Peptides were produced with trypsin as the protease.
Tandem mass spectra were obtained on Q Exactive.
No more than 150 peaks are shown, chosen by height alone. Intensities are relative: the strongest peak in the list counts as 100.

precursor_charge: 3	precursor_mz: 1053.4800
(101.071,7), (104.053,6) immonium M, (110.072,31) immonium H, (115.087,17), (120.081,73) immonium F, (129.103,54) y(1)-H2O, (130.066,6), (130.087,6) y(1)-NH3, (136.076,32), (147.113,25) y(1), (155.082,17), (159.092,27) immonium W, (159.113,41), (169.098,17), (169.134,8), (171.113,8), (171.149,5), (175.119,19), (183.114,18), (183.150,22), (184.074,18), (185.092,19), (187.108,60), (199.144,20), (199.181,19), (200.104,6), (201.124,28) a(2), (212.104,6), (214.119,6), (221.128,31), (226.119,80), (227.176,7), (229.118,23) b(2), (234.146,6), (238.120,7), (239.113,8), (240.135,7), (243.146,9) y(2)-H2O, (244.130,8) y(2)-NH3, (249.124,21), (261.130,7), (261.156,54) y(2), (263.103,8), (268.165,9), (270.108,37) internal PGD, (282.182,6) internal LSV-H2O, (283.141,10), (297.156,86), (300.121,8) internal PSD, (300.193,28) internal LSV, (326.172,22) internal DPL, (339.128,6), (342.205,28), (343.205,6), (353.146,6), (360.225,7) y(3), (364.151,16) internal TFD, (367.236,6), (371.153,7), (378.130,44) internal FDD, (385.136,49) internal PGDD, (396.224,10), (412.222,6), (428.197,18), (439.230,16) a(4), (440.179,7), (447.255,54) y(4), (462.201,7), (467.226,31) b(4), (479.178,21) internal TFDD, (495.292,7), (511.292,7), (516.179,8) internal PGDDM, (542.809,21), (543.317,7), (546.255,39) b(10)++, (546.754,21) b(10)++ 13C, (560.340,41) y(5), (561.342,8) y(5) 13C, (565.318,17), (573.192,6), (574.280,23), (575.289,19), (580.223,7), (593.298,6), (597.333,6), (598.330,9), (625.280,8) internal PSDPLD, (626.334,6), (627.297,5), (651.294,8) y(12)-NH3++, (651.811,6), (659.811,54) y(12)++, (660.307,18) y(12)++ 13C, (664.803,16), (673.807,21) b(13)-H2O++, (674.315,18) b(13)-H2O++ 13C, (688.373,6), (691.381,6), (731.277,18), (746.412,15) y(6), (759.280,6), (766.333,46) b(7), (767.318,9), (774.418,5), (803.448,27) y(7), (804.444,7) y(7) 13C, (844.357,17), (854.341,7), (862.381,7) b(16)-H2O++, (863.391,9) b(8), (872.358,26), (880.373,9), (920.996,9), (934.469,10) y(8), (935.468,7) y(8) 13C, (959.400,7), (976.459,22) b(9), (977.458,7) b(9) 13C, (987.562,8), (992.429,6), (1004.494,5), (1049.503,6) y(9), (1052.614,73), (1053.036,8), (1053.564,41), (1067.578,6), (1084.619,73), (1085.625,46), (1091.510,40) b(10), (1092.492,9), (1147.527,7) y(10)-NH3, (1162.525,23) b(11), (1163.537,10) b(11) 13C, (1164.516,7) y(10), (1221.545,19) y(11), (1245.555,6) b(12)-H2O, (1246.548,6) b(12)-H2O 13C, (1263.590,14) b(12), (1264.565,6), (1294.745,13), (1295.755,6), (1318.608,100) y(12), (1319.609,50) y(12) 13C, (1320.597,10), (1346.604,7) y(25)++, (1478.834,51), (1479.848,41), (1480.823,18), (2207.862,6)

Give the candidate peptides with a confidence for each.
VETHPSDPLDATTFDDVPGDDMGWLSVNK
How sure: firm, 99%

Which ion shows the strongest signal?
m/z: 1318.608 | Ion: y(12) | Description: the last 12 residues (PGDDMGWLSVNK), charge 1+